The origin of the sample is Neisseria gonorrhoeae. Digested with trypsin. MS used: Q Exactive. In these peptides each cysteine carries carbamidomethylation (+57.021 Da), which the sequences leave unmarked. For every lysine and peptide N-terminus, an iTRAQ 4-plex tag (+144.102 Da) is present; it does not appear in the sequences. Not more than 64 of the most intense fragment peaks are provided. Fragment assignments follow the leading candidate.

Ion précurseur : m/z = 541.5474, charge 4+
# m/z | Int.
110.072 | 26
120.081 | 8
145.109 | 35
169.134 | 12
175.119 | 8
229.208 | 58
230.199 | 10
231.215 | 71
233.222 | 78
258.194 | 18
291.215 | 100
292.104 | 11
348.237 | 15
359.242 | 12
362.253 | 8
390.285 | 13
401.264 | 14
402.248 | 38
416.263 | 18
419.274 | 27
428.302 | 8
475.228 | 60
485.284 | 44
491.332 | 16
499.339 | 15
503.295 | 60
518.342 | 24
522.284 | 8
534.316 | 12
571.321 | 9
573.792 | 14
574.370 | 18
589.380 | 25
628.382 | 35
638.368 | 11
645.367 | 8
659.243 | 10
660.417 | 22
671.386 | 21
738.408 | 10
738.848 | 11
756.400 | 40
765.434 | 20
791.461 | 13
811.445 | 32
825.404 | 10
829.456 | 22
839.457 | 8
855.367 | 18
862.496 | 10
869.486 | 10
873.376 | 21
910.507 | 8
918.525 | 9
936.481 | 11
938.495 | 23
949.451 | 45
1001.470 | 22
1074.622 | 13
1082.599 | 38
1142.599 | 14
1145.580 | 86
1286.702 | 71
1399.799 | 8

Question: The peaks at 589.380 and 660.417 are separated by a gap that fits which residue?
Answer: Measured gap 71.037 versus residue mass 71.037: a match to alanine (A).

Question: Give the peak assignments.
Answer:
291.215  y1
503.295  b4
485.284  b4-H2O
402.248  y2-NH3
145.109  whole tag
811.445  b8-H2O
419.274  y2
589.380  y4
518.342  y3
829.456  b8
660.417  y5
671.386  b6
416.263  b3
258.194  b1
401.264  y2-H2O
791.461  y6
230.199  a1
862.496  y7
910.507  b9-H2O

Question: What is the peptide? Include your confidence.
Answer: LSASPATGVSTGQAMAAVQK - high, 99%
Looks chimeric with: IIGAEHIPDRPSVICAK (4+, m/z 541.81): y2 362.253, b3 428.302, b4 499.339, y3 522.284, b5 628.382, b6 765.434, y7 918.525, y8 1074.622, y10 1286.702